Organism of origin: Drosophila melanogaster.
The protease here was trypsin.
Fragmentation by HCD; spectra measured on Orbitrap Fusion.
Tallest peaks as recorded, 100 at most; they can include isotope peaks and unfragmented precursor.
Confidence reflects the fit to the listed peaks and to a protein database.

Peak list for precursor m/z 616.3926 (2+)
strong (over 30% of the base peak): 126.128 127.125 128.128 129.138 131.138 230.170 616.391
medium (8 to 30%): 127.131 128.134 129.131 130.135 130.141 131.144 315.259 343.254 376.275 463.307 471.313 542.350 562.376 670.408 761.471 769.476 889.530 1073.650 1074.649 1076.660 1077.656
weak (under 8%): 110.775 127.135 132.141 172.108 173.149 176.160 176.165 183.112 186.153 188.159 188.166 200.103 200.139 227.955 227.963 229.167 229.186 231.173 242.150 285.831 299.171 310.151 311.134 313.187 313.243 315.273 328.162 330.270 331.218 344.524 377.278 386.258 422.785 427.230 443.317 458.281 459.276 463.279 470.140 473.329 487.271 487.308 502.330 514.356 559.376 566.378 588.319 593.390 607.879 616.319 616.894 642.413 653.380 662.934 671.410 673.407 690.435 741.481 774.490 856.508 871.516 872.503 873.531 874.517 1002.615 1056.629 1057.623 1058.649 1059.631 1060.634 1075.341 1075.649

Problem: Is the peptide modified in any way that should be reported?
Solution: Yes. Mods: a TMT 6/10/11-plex tag on the N-terminus and a TMT 6/10/11-plex tag on K7.

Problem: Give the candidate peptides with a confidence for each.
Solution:
1. [TMT6plex]-LQAQVSK[TMT6plex], 0.99

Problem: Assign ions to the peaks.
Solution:
  376.28 y_1
  463.31 y_2
  562.38 y_3
  690.44 y_4
  761.47 y_5
  889.53 y_6
  343.25 b_1
  471.31 b_2
  542.35 b_3
  670.41 b_4
  769.48 b_5
  856.51 b_6
  673.41 y_4-NH3
  871.52 y_6-H2O
  872.50 y_6-NH3
  653.38 b_4-NH3
  315.26 a_1
  443.32 a_2
  514.36 a_3
  642.41 a_4
  741.48 a_5
  607.88 prec-NH3++
  616.39 prec++
  172.11 QA-CO internal
  200.10 QA internal
  299.17 AQV internal
  328.16 QAQ internal
  427.23 QAQV internal
  230.17 whole tag
  126.13 tag reporter
  127.13 tag reporter
  127.13 tag reporter
  127.14 tag reporter
  128.13 tag reporter
  128.13 tag reporter
  129.13 tag reporter
  129.14 tag reporter
  130.14 tag reporter
  130.14 tag reporter
  131.14 tag reporter
  131.14 tag reporter
  132.14 tag reporter isotope
  231.17 whole tag isotope
  377.28 y_1 isotope
  616.89 prec++ isotope
  671.41 b_4 isotope